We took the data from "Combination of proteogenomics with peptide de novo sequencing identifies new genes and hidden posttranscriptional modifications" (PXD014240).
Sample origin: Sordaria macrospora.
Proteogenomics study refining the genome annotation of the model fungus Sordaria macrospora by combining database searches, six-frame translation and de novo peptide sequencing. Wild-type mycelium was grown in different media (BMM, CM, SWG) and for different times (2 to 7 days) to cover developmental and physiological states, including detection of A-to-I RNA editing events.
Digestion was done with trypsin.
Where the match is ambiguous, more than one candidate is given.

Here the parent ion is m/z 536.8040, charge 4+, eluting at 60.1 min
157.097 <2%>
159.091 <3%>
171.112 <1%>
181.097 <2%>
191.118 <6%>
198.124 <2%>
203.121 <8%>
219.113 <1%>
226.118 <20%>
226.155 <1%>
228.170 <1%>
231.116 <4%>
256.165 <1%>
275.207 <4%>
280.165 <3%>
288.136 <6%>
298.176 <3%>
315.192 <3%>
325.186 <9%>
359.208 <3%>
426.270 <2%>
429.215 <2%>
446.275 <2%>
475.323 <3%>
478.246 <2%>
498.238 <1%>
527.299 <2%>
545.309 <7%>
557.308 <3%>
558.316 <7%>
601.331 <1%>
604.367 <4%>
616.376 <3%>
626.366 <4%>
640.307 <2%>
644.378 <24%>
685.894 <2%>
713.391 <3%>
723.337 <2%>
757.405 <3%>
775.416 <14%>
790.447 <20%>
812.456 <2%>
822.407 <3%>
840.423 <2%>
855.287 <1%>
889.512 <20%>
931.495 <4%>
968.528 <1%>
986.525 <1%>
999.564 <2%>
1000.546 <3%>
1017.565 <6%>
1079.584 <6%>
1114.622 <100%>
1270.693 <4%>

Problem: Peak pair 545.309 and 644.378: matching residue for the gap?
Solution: Gap of 99.069 observed, consistent with residue mass 99.068 for valine (V).

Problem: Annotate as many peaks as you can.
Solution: y2 (275.207); y4 (475.323); y5 (604.367); y6 (790.447); y7 (889.512); y8 (1017.565); y9 (1114.622); b2 (219.113); b5 (545.309); b6 (644.378); b7 (775.416); b9 (931.495); y8-NH3 (1000.546); b5-H2O (527.299); b6-H2O (626.366); b7-H2O (757.405); a2 (191.118); int(VG) (157.097); int(PQ-CO) (198.124); int(VM-CO) (203.121); int(PQ) (226.118); int(KP) (226.155); int(VK) (228.170); int(VM) (231.116); int(VGV) (256.165); int(PTV-H2O) (280.165); int(MVG) (288.136); int(PTV) (298.176); int(VPQ) (325.186); int(KPTV) (426.270); int(PTVM) (429.215); int(PQVWE) (640.307); imm W (159.091)

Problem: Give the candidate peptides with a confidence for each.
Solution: {"AFKPTVMVGVPQVWETVKK": 0.99}

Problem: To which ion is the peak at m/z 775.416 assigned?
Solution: Peak at m/z 775.416, assigned b7: the first 7 residues (AFKPTVM), charge 1+.

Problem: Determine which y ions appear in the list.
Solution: y2, y4, y5, y6, y7, y8 and y9.

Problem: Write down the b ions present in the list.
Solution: b2, b5, b6, b7 and b9.